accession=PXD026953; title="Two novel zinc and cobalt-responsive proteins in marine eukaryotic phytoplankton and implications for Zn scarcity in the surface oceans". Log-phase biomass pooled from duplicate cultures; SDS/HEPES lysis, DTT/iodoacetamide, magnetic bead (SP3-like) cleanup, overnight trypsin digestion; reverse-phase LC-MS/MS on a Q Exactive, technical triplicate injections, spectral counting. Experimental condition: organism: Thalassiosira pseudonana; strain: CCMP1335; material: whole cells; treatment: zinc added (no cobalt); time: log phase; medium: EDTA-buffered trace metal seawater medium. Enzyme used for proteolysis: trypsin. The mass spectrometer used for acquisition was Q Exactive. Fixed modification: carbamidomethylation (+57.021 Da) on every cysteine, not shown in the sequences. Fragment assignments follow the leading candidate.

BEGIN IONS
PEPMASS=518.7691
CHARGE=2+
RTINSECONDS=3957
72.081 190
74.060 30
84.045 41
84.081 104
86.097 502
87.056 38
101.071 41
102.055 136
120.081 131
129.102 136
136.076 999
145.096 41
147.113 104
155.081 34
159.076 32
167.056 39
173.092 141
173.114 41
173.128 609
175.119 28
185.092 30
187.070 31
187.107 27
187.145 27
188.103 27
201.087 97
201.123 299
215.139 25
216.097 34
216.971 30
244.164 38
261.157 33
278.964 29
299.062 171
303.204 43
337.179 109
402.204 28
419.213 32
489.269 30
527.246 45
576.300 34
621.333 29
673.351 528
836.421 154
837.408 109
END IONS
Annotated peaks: Imm-Y at 136.076, a2 at 173.128, y7 at 673.351, Imm-L/I at 86.097, b2 at 201.123, Imm-V at 72.081, y8 at 836.421, Imm-E at 102.055, y1-H2O at 129.102, y7^2 at 337.179, y1 at 147.113, Imm-K-NH3 at 84.081, int PSGEGV at 527.246, y3 at 303.204, Imm-E-H2O at 84.045, y6 at 576.300, int GE-CO at 159.076, int GE at 187.070, y5 at 489.269, int PS at 185.092
Sequence: SLYPSGEGVK (99%)
Precursor error: -0.0 ppm; Matched intensity: 76%; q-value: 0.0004; Observed mass: 1035.524 Da